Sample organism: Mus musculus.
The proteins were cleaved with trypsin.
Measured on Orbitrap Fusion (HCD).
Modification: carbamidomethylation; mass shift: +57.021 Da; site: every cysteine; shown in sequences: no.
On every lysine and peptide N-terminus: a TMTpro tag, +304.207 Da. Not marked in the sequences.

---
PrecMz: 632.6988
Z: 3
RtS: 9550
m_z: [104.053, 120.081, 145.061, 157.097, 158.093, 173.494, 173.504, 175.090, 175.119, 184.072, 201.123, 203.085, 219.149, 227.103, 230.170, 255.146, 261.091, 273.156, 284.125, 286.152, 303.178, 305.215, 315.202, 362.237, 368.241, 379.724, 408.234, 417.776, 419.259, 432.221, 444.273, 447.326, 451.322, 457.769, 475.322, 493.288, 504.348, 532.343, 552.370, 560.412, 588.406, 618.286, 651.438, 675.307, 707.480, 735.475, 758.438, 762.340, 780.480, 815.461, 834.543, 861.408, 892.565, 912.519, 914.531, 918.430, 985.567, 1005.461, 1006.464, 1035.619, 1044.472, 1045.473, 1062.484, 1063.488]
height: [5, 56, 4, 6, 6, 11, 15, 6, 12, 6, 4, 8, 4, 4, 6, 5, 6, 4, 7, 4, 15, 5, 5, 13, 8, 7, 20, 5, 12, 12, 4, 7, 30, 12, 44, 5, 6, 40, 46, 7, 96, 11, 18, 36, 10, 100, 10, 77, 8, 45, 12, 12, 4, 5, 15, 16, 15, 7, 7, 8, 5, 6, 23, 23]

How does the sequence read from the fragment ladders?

Given a precursor m/z of 632.6988 and a charge of 3+, the neutral mass equals 1895.075 Da.

The y series is read from the C-terminus and starts from water plus a proton (19.018):
y1 451.322: +432.304 = K(+304.21)
y2 552.370: +101.048 = T
y3 651.438: +99.068 = V
y4 780.480: +129.042 = E
The gap from the last y ion to the whole peptide (MH+) is 1115.60, which corresponds to a gap, left open

b ladder, starting at 1.007 for a proton, read from the N-terminus:
b1 419.259: +418.252 = N with the terminal +304.21
b2 532.343: +113.084 = L/I
b4 758.438: +226.095 = possibly E + P (order not shown)
b5 815.461: +57.023 = G
b6 914.531: +99.070 = V
b7 985.567: +71.036 = A

The complement of y 780.480 lies 131.04 from b 985.567: M

From these steps alone: NL<gap 226.095>GVAMEVTK. Read L as L or I.

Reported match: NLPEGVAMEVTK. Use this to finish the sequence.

- PE: calculated 226.095, observed 226.095
Whole peptide: calculated 1895.068 Da, measured 1895.075.

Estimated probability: 99%
Assignments: Imm-M at 104.053, int. PEG at 284.125, cleaved tag at 305.215, b(1) at 419.259, y(1) at 451.322, a(2) at 504.348, b(2) at 532.343, y(2) at 552.370, y(3) at 651.438, b(4) at 758.438, y(4) at 780.480, b(5) at 815.461, b(6) at 914.531, b(7) at 985.567